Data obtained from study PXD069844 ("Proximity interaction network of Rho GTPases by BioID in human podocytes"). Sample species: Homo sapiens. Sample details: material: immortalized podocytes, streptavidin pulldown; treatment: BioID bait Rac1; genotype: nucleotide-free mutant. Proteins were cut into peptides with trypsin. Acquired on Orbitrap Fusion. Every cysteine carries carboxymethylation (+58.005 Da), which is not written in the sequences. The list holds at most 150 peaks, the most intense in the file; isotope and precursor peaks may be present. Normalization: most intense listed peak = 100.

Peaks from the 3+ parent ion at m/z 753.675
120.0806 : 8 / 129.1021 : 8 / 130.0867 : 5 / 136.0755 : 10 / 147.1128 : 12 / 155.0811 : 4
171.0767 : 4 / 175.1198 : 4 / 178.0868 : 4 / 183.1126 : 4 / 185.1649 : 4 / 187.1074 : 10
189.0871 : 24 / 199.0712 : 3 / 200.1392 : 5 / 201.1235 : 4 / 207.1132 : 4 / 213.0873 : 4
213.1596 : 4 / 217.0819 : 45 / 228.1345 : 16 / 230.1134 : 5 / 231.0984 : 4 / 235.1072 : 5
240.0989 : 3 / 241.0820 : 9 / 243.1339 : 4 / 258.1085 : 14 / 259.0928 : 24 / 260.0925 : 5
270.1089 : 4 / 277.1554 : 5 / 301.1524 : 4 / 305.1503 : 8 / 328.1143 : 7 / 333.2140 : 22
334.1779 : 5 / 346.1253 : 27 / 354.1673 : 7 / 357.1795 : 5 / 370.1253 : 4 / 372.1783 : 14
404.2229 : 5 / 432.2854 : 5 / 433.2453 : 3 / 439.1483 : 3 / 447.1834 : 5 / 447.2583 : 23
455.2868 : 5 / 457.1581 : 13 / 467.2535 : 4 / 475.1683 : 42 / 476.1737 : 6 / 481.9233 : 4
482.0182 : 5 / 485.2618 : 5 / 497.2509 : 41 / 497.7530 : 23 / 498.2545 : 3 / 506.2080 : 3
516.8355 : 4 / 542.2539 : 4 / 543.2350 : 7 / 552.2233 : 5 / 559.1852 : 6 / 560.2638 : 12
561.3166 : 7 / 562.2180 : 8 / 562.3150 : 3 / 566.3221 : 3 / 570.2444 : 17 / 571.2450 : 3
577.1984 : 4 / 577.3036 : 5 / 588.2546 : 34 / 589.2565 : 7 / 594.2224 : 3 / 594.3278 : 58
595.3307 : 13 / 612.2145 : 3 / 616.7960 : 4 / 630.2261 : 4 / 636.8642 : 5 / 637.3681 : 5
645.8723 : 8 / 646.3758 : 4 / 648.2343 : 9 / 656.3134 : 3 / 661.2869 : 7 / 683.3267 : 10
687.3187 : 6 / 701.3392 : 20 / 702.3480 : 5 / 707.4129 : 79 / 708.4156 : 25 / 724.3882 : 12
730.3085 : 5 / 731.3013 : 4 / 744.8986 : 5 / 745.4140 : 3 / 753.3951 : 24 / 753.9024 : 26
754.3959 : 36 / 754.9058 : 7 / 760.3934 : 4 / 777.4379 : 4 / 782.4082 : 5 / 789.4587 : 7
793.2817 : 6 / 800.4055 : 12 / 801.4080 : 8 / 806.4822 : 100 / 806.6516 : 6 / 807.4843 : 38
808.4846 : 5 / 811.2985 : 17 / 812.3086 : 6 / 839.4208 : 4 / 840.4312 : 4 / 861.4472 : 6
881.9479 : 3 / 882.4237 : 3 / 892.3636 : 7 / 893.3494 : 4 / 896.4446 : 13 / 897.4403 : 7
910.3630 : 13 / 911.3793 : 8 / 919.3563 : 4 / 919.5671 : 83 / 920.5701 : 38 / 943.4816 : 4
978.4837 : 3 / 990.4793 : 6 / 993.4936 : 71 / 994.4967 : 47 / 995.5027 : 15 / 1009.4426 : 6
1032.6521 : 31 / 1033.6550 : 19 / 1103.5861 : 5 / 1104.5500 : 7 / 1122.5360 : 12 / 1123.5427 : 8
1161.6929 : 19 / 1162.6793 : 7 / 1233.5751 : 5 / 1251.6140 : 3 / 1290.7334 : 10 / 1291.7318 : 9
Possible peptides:
1. DGSCGVAYVVQEPGDYEVSVK | 99%
Mods: only the fixed ones; Chemical formula: C97H147N23O37S; Monoisotopic mass: 2258.0049 Da; Protein: Filamin-A (FLNA, P21333); Protein's organism: Homo sapiens
Ion assignments: y1-H2O at 129.10, y1-NH3 at 130.09, imm(Y) at 136.08, y1 at 147.11, GVA internal at 228.13, b3 at 260.09, PGD internal at 270.11, y3 at 333.21, VAY internal at 334.18, VQE internal at 357.18, y4 at 432.29, VAYV internal at 433.25, y9++ at 497.25, y9++ 13C at 497.75, y9++ 13C2 at 498.25, b6-H2O at 559.19, y5 at 561.32, PGDYE internal at 562.22, y5 13C at 562.32, b6 at 577.20, y11-H2O++ at 616.80, b7-H2O at 630.23, b7 at 648.23, PGDYEV internal at 661.29, y6 at 724.39, b8-H2O at 793.28, b8 at 811.30, b8 13C at 812.31, y7 at 839.42, y7 13C at 840.43, b9-H2O at 892.36, y8 at 896.44, y8 13C at 897.44, b9 at 910.36, y9 at 993.49, y9 13C at 994.50, y9 13C2 at 995.50, b10 at 1009.44, y10 at 1122.54, y10 13C at 1123.54, y11-NH3 at 1233.58